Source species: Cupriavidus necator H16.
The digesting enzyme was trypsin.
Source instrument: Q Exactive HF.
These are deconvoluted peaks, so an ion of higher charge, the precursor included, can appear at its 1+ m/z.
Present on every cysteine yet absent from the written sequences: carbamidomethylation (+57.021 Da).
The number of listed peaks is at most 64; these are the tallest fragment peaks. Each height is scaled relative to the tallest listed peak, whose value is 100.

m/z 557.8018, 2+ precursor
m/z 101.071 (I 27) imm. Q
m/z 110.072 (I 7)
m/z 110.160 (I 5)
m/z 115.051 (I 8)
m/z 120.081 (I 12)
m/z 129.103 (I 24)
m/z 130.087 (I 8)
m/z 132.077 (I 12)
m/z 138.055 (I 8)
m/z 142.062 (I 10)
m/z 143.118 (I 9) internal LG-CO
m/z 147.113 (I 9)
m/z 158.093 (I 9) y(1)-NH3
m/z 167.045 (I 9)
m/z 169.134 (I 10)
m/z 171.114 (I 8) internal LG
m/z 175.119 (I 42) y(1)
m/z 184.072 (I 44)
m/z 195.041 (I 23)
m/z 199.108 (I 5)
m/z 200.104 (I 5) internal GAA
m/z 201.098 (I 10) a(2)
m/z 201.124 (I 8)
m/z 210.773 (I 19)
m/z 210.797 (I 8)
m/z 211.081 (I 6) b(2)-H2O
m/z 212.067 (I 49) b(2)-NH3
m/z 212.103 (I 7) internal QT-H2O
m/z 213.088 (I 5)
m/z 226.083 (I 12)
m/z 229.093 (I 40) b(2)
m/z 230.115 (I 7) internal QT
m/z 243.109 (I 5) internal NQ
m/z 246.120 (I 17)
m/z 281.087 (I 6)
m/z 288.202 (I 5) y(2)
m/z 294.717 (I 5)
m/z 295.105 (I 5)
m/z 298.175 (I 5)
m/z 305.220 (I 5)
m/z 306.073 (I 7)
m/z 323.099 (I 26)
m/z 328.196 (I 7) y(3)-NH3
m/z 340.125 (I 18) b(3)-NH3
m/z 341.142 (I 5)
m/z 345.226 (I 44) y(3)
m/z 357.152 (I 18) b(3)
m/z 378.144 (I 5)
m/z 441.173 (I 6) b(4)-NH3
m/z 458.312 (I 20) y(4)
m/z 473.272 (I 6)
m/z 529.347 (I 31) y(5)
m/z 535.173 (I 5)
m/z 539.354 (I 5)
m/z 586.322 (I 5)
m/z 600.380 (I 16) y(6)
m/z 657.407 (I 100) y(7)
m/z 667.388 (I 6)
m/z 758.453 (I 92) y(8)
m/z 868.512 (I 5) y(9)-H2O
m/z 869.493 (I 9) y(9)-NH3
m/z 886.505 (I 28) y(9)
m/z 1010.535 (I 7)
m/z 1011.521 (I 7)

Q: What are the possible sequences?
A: NNQTGAALGIR
Confidence: 99%
Other contenders: none in contention

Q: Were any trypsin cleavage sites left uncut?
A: Missed sites: 0.